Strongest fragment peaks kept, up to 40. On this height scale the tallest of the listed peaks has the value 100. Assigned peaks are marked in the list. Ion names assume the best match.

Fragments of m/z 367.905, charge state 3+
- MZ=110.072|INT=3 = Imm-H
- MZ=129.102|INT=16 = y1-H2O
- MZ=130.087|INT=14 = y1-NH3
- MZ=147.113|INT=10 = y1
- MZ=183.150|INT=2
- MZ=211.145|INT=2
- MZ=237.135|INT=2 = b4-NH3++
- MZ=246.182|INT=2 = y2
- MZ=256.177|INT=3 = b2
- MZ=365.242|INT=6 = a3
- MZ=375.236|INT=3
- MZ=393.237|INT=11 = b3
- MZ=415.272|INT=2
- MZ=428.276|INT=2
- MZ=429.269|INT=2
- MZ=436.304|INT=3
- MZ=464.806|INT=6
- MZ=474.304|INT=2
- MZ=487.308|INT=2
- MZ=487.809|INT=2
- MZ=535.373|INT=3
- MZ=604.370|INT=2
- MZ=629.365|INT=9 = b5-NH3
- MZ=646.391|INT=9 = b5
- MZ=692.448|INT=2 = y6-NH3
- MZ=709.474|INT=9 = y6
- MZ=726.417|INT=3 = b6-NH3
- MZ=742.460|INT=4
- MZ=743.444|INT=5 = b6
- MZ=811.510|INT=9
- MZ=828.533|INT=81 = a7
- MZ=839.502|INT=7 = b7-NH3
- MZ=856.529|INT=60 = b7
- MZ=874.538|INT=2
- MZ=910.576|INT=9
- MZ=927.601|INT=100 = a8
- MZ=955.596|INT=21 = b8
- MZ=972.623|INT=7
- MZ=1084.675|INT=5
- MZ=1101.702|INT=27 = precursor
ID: RVHPRPLVK
Estimated confidence: confident, 99%
Share of listed intensity explained: 86%
Bonds covered: 6 of 8
Species: Homo sapiens

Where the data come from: Taxon: Homo sapiens. Recorded for this sample: strain: ECN90 beta-cell line; material: pancreatic beta cells; treatment: interferon-alpha; fraction: even HPLC fractions pool. The peptides were not produced by a protease digestion step. Acquisition instrument: Q Exactive HF.